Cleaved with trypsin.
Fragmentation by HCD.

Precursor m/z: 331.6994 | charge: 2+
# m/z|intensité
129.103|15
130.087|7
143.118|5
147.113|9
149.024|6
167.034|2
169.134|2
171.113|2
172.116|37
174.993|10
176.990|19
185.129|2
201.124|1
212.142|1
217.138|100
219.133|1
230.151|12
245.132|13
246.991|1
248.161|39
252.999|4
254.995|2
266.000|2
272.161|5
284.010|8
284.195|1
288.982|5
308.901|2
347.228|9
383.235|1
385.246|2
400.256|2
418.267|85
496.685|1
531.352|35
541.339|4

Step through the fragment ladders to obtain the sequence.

The precursor, m/z 331.6994 with charge state 2+, has neutral mass 661.384 Da.

With water plus a proton (19.018) as the starting point, the y ladder from the C-terminus reads:
y1 147.113: +128.095 = K
y2 248.161: +101.048 = T
y3 347.228: +99.067 = V
y4 418.267: +71.039 = A
y5 531.352: +113.085 = L/I
Spacing between the final y ion and MH+: 131.04 = M

Assigned peptide MIAVTK, theoretical mass 661.383 Da. The mass differences alone cannot distinguish L from I.

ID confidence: very strong
Fragment matches: 129.10 = y1-H2O | 130.09 = y1-NH3 | 143.12 = int(AV-CO) | 147.11 = y1 | 171.11 = int(AV) | 185.13 = int(IA) | 201.12 = y4-NH3++ | 217.14 = a2 | 230.15 = y2-H2O | 245.13 = b2 | 248.16 = y2 | 272.16 = int(AVT) | 284.20 = int(IAV) | 347.23 = y3 | 385.25 = int(IAVT) | 400.26 = y4-H2O | 418.27 = y4 | 531.35 = y5